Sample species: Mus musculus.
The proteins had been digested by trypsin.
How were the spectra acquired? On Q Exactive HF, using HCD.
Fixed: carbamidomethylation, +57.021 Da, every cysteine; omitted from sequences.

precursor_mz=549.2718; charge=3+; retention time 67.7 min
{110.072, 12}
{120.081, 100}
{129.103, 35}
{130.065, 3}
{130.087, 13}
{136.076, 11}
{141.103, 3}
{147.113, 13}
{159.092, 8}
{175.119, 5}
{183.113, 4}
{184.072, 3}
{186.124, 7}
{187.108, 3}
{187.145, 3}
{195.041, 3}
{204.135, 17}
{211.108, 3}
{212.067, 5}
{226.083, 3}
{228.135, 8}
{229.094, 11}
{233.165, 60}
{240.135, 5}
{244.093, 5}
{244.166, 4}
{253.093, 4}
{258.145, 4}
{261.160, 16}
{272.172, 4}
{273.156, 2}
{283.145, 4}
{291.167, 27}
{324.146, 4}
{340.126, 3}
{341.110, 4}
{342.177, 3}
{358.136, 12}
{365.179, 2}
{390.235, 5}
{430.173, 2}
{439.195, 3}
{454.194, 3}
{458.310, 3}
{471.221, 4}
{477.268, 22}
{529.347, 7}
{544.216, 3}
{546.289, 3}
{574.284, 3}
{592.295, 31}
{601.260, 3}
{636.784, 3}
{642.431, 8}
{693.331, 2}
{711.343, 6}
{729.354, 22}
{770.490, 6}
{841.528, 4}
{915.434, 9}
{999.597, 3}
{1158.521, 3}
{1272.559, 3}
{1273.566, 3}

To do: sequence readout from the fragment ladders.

The 3+ precursor ion, m/z 549.2718, has neutral mass 1644.794 Da.

y ladder, read from the C-terminal end, beginning with water plus a proton (19.018):
y1 147.113: +128.095 = K
y2 204.135: +57.022 = G
y3 291.167: +87.032 = S
y4 390.235: +99.068 = V
y5 477.268: +87.033 = S
y6 592.295: +115.027 = perhaps D
y7 729.354: +137.059 = H
y8 915.434: +186.080 = W
y10 1158.521: +243.087 = possibly D + Q, or E + N, or G + W (order not shown)
y11 1272.559: +114.038 = N
From the final y ion to the full peptide (MH+): 373.24 = residues not identified by this step

From these steps alone: <gap 373.24>N<gap 243.087>WH<gap 115.027>SVSGK.

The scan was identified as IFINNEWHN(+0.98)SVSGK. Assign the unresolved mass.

The gap of 373.24 is IFI, calculated 373.237.
The gap of 243.087 is NE, calculated 243.086.
The gap of 115.027 is N(+0.98), calculated 115.027.
The whole peptide comes to 1644.790 Da, against 1644.794 measured.

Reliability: near certain, 99%
Annotation: 110.072 = imm H, 120.081 = imm F, 129.103 = y1-H2O+, 130.087 = y1-NH3+, 147.113 = y1+, 159.092 = imm W, 186.124 = y2-H2O+, 187.108 = y2-NH3+, 204.135 = y2+, 226.083 = internal NE-H2O, 228.135 = internal IN, 229.094 = internal NN, 233.165 = a2+, 244.093 = internal NE, 253.093 = internal HN(+0.98), 261.160 = b2+, 273.156 = y3-H2O+, 291.167 = y3+, 324.146 = internal WH, 340.126 = internal HN(+0.98)S, 342.177 = internal INN, 358.136 = internal NNE, 365.179 = y7++, 390.235 = y4+, 430.173 = internal NEW, 439.195 = internal HN(+0.98)SV, 471.221 = internal INNE, 477.268 = y5+, 544.216 = internal NNEW, 574.284 = y6-H2O+, 592.295 = y6+, 636.784 = y11++, 693.331 = y12++, 711.343 = y7-H2O+, 729.354 = y7+, 915.434 = y8+, 1158.521 = y10+, 1272.559 = y11+, 1273.566 = y11+ 13C